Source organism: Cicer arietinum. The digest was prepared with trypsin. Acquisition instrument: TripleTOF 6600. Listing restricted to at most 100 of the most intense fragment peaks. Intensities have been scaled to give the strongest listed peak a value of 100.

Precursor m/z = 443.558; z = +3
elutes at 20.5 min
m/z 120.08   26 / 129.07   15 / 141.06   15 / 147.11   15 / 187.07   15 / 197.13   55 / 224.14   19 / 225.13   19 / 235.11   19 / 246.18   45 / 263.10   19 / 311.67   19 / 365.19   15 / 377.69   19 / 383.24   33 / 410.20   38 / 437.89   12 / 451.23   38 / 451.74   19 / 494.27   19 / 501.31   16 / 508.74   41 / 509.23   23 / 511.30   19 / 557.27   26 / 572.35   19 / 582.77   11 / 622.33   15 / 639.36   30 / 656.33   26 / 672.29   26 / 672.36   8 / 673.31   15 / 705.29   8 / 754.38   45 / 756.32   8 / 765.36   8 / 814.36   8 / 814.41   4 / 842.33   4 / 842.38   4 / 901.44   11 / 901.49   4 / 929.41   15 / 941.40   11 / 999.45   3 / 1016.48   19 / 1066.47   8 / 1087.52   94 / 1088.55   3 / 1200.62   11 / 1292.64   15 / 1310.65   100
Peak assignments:
imm. F: 120.08
y1: 147.11
AD internal: 187.07
b2-H2O: 224.14
b2-NH3: 225.13
y2: 246.18
DF internal: 263.10
y5-NH3^2: 311.67
QHV internal: 365.19
y6^2: 377.69
y3: 383.24
b4-H2O: 410.20
precursor-NH3^3: 437.89
y7^2: 451.23
y4-NH3: 494.27
y8^2: 508.74
y4: 511.30
b5-H2O: 557.27
b10-H2O^2: 582.77
y5-NH3: 622.33
y5: 639.36
b6-H2O: 672.29
y6: 754.38
y7: 901.44
b8-NH3: 929.41
y8-NH3: 999.45
y8: 1016.48
b9-NH3: 1066.47
y9: 1087.52
Interpretation: QLADFDQQHVK (prob. 99%)
Formula: C58H89N17O19
Monoisotopic mass: 1327.6521 Da
Share of listed intensity explained: 63%
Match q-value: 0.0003
Protein: Tripeptidyl-peptidase 2 (LOC101490818, A0A1S2Y636)
Position in protein: 197-207
Observed mass: 1327.652 Da